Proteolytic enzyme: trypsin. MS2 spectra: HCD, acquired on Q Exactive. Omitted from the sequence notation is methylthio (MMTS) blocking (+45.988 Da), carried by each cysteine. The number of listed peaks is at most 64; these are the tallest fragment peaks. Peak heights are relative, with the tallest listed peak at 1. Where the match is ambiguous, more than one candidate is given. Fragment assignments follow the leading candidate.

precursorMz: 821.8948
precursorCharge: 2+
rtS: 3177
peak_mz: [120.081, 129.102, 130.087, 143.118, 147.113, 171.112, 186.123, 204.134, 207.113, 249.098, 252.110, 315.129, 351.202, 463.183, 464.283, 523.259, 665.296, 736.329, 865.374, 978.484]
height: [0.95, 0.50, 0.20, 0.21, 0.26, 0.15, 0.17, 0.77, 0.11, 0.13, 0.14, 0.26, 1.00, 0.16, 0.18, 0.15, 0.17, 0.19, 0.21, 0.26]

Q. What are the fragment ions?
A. 147.113: y1+ | 204.134: y2+ | 351.202: y3+ | 464.283: y4+ | 978.484: y9+ | 171.112: b2+ | 665.296: b6+ | 736.329: b7+ | 865.374: b8+ | 129.102: y1-H2O+ | 130.087: y1-NH3+ | 186.123: y2-H2O+ | 143.118: a2+ | 252.110: HN internal | 315.129: NAE internal | 120.081: imm(F)

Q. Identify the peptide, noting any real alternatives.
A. AVDQHNAEAQDIFGK
Confidence: 0.99

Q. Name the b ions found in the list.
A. b2, b6, b7 and b8.

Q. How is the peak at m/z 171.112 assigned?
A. The peak at m/z 171.112 is the ion b2+, which here means the first 2 residues (AV), charge 1+.